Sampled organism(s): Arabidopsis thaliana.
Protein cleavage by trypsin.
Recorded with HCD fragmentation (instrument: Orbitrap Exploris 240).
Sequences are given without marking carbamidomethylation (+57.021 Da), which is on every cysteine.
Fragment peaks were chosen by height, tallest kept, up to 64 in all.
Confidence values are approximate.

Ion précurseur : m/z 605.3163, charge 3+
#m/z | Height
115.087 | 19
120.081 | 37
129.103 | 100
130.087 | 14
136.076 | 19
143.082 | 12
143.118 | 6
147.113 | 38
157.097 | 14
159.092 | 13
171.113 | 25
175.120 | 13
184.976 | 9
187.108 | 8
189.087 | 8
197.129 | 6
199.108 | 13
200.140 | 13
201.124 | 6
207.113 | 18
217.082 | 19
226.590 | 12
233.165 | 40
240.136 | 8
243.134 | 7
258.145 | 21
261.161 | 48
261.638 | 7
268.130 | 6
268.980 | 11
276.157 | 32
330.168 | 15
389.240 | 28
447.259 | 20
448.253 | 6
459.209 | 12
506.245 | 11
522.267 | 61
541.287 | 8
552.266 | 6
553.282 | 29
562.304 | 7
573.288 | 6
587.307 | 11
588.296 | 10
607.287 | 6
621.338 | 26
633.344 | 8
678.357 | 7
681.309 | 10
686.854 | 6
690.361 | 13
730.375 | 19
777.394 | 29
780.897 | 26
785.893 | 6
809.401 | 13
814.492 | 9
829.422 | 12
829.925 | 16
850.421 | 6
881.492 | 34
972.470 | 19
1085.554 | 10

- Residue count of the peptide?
  Its length is 16 residues.

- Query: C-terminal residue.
  Lysine, written K.

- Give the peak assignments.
  y1 +K at 147.113, y2 +E at 276.157, y4 +EF at 552.266, y5 +E at 681.309, y6 +K at 809.401, y7 +Y at 972.470, y8 +L at 1085.554, y11^2 +SSL at 686.854, y12^2 +S at 730.375, y13^2 +T at 780.897, y14^2 +P at 829.422, y14^3 at 553.282, b2 +GV at 157.097, y1-NH3 at 130.087, y2-H2O at 258.145, a2 at 129.103, PTSSSL internal at 573.288, F immonium at 120.081, Y immonium at 136.076, y14^2 isotope at 829.925

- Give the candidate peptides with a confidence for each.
  GVPTSSSLLYKEEFEK
Estimated confidence: secure
Not ruled out: none in contention